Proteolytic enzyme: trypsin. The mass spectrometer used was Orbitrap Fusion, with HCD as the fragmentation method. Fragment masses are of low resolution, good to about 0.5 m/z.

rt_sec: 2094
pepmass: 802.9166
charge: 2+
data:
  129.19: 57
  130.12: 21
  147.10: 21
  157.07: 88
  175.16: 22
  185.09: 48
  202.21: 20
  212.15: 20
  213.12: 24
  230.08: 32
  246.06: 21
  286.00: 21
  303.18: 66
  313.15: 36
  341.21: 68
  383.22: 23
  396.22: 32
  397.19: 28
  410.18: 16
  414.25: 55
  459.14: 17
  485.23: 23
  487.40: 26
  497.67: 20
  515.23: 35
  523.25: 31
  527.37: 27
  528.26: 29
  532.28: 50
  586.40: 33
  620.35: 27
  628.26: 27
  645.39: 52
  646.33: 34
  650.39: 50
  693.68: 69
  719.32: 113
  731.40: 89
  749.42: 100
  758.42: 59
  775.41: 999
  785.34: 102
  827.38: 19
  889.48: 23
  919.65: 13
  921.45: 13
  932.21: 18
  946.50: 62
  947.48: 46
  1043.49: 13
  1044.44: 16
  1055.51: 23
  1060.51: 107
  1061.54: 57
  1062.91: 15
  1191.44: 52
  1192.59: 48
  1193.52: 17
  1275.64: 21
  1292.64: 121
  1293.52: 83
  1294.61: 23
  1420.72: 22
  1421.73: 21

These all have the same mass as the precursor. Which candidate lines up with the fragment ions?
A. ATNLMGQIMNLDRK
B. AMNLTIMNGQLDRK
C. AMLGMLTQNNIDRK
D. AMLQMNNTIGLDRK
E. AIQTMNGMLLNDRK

E, sequence AIQTMNGMLLNDRK.

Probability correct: 99%
Explained peaks: 1292.64 is y11, 1060.51 is y9, 157.07 is a2, 1293.52 is y11 isotope, 303.18 is y2, 946.50 is y8, 758.42 is y6, 1061.54 is y9 isotope, 414.25 is b4, 645.39 is y5, 532.28 is y4, 185.09 is b2, 947.48 is y8 isotope, 313.15 is b3, 515.23 is y4-NH3, 396.22 is b4-H2O, 528.26 is b5-NH3, 527.37 is b5-H2O, 628.26 is y5-NH3, 889.48 is y7, 1055.51 is b10-H2O, 1420.72 is y12, 1275.64 is y11-NH3, 1421.73 is y12 isotope, 147.10 is y1, 1043.49 is y9-NH3